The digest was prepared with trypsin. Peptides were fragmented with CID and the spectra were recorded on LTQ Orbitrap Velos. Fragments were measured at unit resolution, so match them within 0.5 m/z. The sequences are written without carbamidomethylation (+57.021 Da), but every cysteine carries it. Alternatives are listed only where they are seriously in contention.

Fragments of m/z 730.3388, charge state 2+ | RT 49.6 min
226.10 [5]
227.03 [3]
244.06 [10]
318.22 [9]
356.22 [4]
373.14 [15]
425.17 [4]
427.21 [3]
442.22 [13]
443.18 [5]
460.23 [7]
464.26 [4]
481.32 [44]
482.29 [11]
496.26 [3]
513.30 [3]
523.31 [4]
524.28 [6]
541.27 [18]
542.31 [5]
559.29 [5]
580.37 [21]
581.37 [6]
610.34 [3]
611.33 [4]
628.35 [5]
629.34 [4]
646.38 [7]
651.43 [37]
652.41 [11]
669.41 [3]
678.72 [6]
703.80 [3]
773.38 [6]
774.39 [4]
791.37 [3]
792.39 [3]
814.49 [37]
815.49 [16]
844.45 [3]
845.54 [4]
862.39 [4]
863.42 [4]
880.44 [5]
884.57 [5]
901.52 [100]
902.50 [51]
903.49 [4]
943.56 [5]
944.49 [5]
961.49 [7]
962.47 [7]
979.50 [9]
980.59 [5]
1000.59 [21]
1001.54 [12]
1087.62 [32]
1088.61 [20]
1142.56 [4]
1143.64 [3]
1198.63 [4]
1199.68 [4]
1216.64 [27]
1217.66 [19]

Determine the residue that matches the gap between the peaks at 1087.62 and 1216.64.
The match is glutamate (E): gap 129.02, residue mass 129.04.

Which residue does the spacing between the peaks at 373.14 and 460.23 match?
Measured gap 87.09 versus residue mass 87.03: a match to serine (S).

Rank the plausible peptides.
NEESVSYAVYGNK (confidence 99%)

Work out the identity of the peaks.
ion	m/z
b2-H2O	226.10
b2	244.06
y3	318.22
b3-NH3	356.22
b3	373.14
b4-H2O	442.22
b4	460.23
y4-NH3	464.26
y4	481.32
y4+i	482.29
b5-H2O	541.27
b5	559.29
y5	580.37
y5+i	581.37
b6-H2O	628.35
b6	646.38
y6	651.43
y6+i	652.41
b7-H2O	791.37
y7	814.49
y7+i	815.49
b8-H2O	862.39
b8-NH3	863.42
b8	880.44
y8-NH3	884.57
y8	901.52
y8+i	902.50
b9-H2O	961.49
b9	979.50
b9+i	980.59
y9	1000.59
y9+i	1001.54
y10	1087.62
y10+i	1088.61
b10	1142.56
b10+i	1143.64
y11-H2O	1198.63
y11	1216.64
y11+i	1217.66

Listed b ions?
b2, b3, b4, b5, b6, b8, b9 and b10.

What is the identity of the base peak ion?
m/z 901.52, ion y8, the last 8 residues (SYAVYGNK), charge 1+.